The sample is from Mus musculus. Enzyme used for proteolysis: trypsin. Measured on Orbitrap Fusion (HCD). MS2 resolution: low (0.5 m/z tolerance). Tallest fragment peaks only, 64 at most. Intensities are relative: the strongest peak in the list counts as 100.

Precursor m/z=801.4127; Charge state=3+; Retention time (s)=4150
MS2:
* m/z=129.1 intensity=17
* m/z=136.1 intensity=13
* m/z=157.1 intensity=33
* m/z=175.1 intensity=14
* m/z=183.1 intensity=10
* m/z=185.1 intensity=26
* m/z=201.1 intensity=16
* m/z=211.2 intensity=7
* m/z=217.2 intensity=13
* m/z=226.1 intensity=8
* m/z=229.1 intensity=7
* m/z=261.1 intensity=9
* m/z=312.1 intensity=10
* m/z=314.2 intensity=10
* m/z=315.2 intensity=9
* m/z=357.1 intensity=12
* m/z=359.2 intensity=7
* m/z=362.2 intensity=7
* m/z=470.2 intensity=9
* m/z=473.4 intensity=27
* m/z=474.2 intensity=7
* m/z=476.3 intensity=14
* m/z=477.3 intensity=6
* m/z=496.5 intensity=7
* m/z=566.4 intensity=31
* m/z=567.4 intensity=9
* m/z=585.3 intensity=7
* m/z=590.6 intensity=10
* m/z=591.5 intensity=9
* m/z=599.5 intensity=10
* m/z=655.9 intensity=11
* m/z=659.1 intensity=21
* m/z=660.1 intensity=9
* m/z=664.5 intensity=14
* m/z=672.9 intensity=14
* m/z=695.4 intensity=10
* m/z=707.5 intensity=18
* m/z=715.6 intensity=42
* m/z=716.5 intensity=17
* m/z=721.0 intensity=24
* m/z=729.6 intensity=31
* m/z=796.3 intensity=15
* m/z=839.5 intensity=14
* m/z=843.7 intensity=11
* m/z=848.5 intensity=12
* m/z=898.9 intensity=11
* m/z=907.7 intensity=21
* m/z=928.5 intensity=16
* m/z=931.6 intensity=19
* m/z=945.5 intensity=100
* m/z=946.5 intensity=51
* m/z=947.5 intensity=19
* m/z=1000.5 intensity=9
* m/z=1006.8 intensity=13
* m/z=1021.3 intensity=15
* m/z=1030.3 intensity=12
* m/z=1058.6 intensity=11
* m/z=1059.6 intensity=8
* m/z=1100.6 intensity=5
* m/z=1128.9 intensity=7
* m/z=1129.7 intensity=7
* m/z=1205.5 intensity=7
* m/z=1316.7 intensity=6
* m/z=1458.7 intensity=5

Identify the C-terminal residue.
It is lysine (K).

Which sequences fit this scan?
(pyro)-QLSENRKPFNFLPMQINTNK
Confidence: 0.99

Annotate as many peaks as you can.
261.1 is y2, 362.2 is y3, 476.3 is y4, 359.2 is y6^2, 848.5 is y7, 945.5 is y8, 473.4 is y8^2, 1058.6 is y9, 1205.5 is y10, 312.1 is b3, 157.1 is b3^2, 839.5 is b7, 599.5 is b10^2, 672.9 is b11^2, 729.6 is b12^2, 843.7 is b14^2, 907.7 is b15^2, 1021.3 is b17^2, 1128.9 is b19^2, 129.1 is y1-H2O, 928.5 is y8-NH3, 590.6 is b10-H2O^2, 898.9 is b15-NH3^2 or b15-H2O^2, 477.3 is y4 isotope, 946.5 is y8 isotope, 1059.6 is y9 isotope

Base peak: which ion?
Peak at m/z 945.5, assigned y8: the last 8 residues (PMQINTNK), charge 1+.

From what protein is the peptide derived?
Pericentriolar material 1 protein (Pcm1, Q9R0L6), residues 133 to 152.

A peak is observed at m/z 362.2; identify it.
m/z 362.2 is identified as y3, representing the last 3 residues (TNK), charge 1+.

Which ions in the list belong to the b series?
b3, b7, b10, b11, b12, b14, b15, b17 and b19.